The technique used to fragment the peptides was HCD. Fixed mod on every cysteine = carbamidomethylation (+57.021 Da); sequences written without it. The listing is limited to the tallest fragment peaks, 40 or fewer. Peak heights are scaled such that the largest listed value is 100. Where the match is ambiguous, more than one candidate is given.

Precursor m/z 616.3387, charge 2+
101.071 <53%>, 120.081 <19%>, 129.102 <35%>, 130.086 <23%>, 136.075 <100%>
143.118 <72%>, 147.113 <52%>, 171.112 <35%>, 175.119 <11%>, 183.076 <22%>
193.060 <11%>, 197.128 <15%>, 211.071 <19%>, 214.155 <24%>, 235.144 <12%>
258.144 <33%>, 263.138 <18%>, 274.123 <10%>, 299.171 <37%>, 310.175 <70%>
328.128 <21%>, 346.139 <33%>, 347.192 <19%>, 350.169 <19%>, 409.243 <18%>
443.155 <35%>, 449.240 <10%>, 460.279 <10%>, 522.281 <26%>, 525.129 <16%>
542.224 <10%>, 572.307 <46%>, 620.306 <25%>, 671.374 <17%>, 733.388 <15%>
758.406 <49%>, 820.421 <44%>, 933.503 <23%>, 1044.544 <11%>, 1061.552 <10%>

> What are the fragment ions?
Q immonium: 101.071
y1-H2O: 129.102
y1-NH3: 130.086
a2: 143.118
y1: 147.113
b2: 171.112
y2-H2O: 258.144
int. LC: 274.123
b3: 299.171
y3: 347.192
y4: 460.279
y9-H2O++: 522.281
y10-NH3++: 572.307
y5: 620.306
y6: 733.388
y7: 820.421
y8: 933.503
y9-NH3: 1044.544

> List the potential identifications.
AVQLSLCLAEK
Posterior probability: 99%

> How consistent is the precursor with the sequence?
From the calculated m/z, 616.3394, an error of -1.1 ppm follows.